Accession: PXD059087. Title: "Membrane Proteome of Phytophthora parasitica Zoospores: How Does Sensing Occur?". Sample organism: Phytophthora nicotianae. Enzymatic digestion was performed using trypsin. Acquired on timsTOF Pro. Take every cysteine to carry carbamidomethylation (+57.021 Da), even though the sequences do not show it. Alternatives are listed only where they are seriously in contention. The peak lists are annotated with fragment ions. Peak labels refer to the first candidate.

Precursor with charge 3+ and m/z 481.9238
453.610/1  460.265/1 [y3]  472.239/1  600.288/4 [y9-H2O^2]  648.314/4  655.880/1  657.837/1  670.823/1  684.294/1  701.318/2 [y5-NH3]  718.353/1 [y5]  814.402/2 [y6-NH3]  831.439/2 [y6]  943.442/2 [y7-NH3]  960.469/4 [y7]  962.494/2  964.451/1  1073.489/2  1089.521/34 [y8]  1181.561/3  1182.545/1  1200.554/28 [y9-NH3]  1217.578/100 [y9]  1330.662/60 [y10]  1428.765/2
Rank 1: LLQEELEEERR (almost certain)
Mods: none; Formula: C60H102N18O23; Mass error: +9.0 ppm; Intensity explained: 91%; Protein: PH domain-containing protein (AM587_10010215, W2MVG6); Location: 353-363; Neutral mass: 1442.750 Da